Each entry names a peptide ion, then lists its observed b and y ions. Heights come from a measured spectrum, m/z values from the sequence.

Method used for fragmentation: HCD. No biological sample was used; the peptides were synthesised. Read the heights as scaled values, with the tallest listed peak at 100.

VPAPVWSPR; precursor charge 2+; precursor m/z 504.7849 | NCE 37
175.119 3 y1
197.128 37 b2
268.166 7 b3
272.172 5 y2
273.145 1 y4(2+)
322.679 1 y5(2+)
359.204 10 y3
365.218 3 b4
371.206 45 y6(2+)
406.724 3 y7(2+)
455.251 2 y8(2+)
464.287 1 b5
545.283 65 y4
644.352 24 y5
741.404 100 y6
812.441 40 y7
909.494 15 y8

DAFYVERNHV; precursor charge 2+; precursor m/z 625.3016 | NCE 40
118.086 4 y1
187.071 75 b2
255.145 48 y2
327.670 4 y5(2+)
334.140 68 b3
369.188 20 y3
377.204 7 y6(2+)
441.211 1 b7(2+)
458.735 11 y7(2+)
497.203 7 b4
525.289 39 y4
532.270 6 y8(2+)
596.271 2 b5
654.332 82 y5
753.400 100 y6
881.415 12 b7
916.464 88 y7
995.458 15 b8
1063.532 19 y8

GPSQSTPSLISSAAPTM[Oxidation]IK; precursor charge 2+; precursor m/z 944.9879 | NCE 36
147.113 10 y1
155.081 44 b2
242.114 31 b3
260.197 10 y2
370.172 20 b4
407.232 15 y3
457.204 8 b5
508.280 8 y4
558.252 3 b6
605.333 100 y5
676.370 28 y6
747.407 12 y7
834.439 12 y8
921.471 29 y9
1034.555 13 y10
1147.639 3 y11
1331.724 35 y13
1519.804 2 y15

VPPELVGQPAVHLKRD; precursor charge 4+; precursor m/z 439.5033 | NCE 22
134.045 1 y1
197.128 3 b2
266.166 1 y4(2+)
290.146 1 y2
294.181 1 b3
312.519 12 y8(3+)
334.696 1 y5(2+)
374.212 1 y10(3+)
384.230 2 y6(2+)
407.235 1 y11(3+)
418.241 1 y3
419.748 2 y7(2+)
423.224 4 b4
468.275 100 y8(2+)
520.295 8 y14(3+)
531.325 1 y4
532.304 2 y9(2+)
536.308 28 b5
552.646 3 y15(3+)
560.815 27 y10(2+)
610.349 3 y11(2+)
635.376 13 b6
666.891 1 y12(2+)
668.384 2 y5
669.382 1 b13(2+)
692.398 5 b7
731.412 1 y13(2+)
767.452 1 y6
820.456 1 b8
838.489 1 y7
935.542 1 y8

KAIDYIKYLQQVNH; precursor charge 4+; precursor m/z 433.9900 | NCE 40
156.077 100 y1
185.098 1 y3(2+)
200.139 9 b2
270.120 33 y2
313.223 16 b3
369.188 14 y3
428.250 23 b4
497.247 3 y4
498.282 5 b8(2+)
554.824 2 b9(2+)
591.314 13 b5
704.398 15 b6
832.493 5 b7
995.556 1 b8

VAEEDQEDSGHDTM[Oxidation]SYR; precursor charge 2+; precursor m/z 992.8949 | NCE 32
171.113 100 b2
175.119 60 y1
300.155 70 b3
338.182 25 y2
425.214 53 y3
429.198 18 b4
535.222 12 y9(2+)
544.225 37 b5
572.250 14 y4
657.257 9 y11(2+)
672.284 16 b6
673.297 99 y5
721.286 24 y12(2+)
778.800 41 y13(2+)
788.324 56 y6
801.326 16 b7
843.321 21 y14(2+)
907.842 43 y15(2+)
916.353 27 b8
925.383 40 y7
943.361 40 y16(2+)
982.405 46 y8
1060.406 10 b10
1069.437 81 y9
1184.464 82 y10
1197.465 15 b11
1312.492 31 b12
1313.506 56 y11
1441.565 16 y12
1556.592 20 y13

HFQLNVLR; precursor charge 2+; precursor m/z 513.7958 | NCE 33
175.119 21 y1
263.642 1 b4(2+)
285.135 67 b2
288.203 4 y2
320.664 1 b5(2+)
370.198 1 b6(2+)
371.732 1 y6(2+)
387.271 3 y3
413.193 5 b3
445.266 2 y7(2+)
501.314 12 y4
526.277 3 b4
614.398 29 y5
640.320 5 b5
739.389 6 b6
742.457 100 y6
852.473 2 b7
889.525 95 y7